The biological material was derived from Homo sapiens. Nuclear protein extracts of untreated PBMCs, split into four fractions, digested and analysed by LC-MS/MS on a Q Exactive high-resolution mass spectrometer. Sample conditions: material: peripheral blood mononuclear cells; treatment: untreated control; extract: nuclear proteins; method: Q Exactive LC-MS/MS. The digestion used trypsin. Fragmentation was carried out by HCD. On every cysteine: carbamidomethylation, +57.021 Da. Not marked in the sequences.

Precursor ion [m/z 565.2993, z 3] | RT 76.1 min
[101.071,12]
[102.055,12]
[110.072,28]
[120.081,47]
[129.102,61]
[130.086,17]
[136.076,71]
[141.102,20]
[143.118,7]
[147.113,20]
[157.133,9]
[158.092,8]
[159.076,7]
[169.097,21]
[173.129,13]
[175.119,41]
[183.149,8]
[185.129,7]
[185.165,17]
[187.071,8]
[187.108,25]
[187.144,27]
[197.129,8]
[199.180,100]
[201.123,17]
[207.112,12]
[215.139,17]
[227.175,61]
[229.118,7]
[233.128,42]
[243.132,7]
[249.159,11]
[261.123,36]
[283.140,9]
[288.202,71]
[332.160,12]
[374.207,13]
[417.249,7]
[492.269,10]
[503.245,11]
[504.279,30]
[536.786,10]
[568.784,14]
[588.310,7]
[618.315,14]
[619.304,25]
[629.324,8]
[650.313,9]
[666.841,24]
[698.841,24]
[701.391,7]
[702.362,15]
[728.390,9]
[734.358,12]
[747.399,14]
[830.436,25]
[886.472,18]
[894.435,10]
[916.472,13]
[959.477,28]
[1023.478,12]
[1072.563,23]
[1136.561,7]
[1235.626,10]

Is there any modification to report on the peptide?
Yes, it bears oxidation on M8.

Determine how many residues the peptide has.
A total of 14 residues.

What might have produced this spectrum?
ILAPYLEM[Oxidation]KDSEIR
Confidence: 99%

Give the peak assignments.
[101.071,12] [none]
[102.055,12] [imm E]
[110.072,28] [none]
[120.081,47] [none]
[129.102,61] [none]
[130.086,17] [none]
[136.076,71] [imm Y]
[141.102,20] [int. AP-CO]
[143.118,7] [none]
[147.113,20] [none]
[157.133,9] [int. LA-CO]
[158.092,8] [y1-NH3]
[159.076,7] [none]
[169.097,21] [int. AP]
[173.129,13] [none]
[175.119,41] [y1]
[183.149,8] [none]
[185.129,7] [int. LA]
[185.165,17] [none]
[187.071,8] [none]
[187.108,25] [none]
[187.144,27] [none]
[197.129,8] [none]
[199.180,100] [a2]
[201.123,17] [none]
[207.112,12] [none]
[215.139,17] [int. LE-CO]
[227.175,61] [b2]
[229.118,7] [none]
[233.128,42] [int. PY-CO]
[243.132,7] [int. LE]
[249.159,11] [none]
[261.123,36] [int. PY]
[283.140,9] [none]
[288.202,71] [y2]
[332.160,12] [int. APY]
[374.207,13] [y6(2+)]
[417.249,7] [y3]
[492.269,10] [none]
[503.245,11] [none]
[504.279,30] [y4]
[536.786,10] [y9-CH4SO(2+)]
[568.784,14] [y9(2+)]
[588.310,7] [none]
[618.315,14] [y10-CH4SO(2+)]
[619.304,25] [y5]
[629.324,8] [none]
[650.313,9] [y10(2+)]
[666.841,24] [y11-CH4SO(2+)]
[698.841,24] [y11(2+)]
[701.391,7] [none]
[702.362,15] [y12-CH4SO(2+)]
[728.390,9] [none]
[734.358,12] [y12(2+)]
[747.399,14] [y6]
[830.436,25] [y7-CH4SO]
[886.472,18] [none]
[894.435,10] [y7]
[916.472,13] [none]
[959.477,28] [y8-CH4SO]
[1023.478,12] [y8]
[1072.563,23] [y9-CH4SO]
[1136.561,7] [y9]
[1235.626,10] [y10-CH4SO]

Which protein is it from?
THO complex subunit 1 (THOC1, Q96FV9), residues 587 to 600.